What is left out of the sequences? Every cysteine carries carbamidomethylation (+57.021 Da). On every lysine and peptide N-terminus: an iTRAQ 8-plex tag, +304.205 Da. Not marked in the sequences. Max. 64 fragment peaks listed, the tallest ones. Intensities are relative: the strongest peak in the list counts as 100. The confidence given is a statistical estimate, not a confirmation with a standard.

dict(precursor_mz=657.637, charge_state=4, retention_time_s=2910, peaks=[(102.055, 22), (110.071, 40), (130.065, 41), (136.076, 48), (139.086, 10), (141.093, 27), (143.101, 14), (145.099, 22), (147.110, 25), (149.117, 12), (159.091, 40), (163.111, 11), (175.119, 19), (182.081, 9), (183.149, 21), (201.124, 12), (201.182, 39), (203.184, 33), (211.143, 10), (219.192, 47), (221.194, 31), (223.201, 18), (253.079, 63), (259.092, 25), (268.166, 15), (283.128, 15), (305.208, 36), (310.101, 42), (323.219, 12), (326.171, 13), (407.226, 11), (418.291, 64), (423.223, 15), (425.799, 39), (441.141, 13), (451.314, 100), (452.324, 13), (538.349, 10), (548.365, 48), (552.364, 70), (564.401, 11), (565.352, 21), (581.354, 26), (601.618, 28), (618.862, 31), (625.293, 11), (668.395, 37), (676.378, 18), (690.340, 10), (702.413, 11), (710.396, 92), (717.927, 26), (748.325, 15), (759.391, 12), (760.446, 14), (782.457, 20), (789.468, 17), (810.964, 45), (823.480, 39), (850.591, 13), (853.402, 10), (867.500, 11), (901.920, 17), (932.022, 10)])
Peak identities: 451.314 is y1 | 552.364 is y2 | 850.591 is b2 | 425.799 is b2^2 | 618.862 is b5^2 | 668.395 is b6^2 | 717.927 is b7^2 | 810.964 is b9^2 | 867.500 is b10^2 | 932.022 is b11^2 | 102.055 is imm. E | 305.208 is whole tag
Top hit: KIPCEVVEGLENVTK
Estimated confidence: secure, 98%
PTMs: only the fixed ones
Monoisotopic mass: 2626.5132 Da
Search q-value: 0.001
Precursor neutral mass: 2626.519 Da
Stretches of unproven order: K1-I2, P3-E5, E8-G9, N12-V13

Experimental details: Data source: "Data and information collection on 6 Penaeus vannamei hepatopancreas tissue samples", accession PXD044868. Organism of origin: Penaeus vannamei. Experimental condition: material: hepatopancreas; treatment: white spot syndrome virus infection; time: 12 h post infection. Protein cleavage by trypsin. Instrument of acquisition: Q Exactive HF.